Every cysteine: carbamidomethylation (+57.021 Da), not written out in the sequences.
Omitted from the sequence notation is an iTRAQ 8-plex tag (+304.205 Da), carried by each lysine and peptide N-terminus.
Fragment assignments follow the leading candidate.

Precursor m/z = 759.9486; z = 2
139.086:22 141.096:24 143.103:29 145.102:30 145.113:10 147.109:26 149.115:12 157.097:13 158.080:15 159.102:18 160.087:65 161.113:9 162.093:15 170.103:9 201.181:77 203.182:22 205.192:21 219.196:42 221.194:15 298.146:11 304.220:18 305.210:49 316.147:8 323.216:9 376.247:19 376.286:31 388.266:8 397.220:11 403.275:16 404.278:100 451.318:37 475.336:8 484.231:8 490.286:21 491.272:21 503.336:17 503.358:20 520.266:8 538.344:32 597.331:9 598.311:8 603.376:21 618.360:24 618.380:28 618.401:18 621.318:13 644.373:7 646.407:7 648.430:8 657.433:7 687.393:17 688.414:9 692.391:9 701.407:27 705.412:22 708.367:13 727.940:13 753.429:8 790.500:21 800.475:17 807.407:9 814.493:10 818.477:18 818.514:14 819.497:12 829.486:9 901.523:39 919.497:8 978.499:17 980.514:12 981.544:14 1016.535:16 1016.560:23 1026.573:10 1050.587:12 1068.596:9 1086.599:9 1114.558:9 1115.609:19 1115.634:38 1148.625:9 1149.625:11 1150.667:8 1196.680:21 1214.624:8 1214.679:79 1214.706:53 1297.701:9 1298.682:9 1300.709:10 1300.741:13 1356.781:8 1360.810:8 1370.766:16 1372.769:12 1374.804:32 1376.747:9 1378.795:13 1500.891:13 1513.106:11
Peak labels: {"y1": 451.318, "y2": 538.344, "y3": 701.407, "y4": 814.493, "y5": 901.523, "y6": 1016.560, "y7": 1115.634, "b1": 404.278, "b2": 503.358, "b3": 618.380, "b4": 705.412, "b5": 818.477, "b6": 981.544, "b7": 1068.596, "b4-H2O": 687.393, "b5-H2O": 800.475, "b7-H2O": 1050.587, "a1": 376.286, "a5": 790.500, "internal DSL": 316.147, "whole tag": 305.210}
Candidates:
1) VVDSLYSK [high, 99%]
Molecular formula: C55[13C]14H115N15[15N]2O20
Matched intensity: 30%
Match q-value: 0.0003
Protein match: 26S proteasome non-ATPase regulatory subunit 11 (Psmd11, Q8BG32)
Location: 410-417
Observed mass: 1517.883 Da
Stretches of unproven order: none

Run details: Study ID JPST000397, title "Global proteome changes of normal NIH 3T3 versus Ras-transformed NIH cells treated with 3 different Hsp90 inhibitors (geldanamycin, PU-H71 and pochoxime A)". Sample species: Mus musculus. Recorded for this sample: material: cultured fibroblast cells; time: 24 h treatment; medium: DMEM with 10% fetal bovine serum; mixed in run: normal NIH-3T3 and Ras-transformed NIH-3T3 cells treated with vehicle (DMSO), geldanamycin, PU-H71 or pochoxime A. Protein digestion was performed with trypsin. Which instrument? TripleTOF 5600.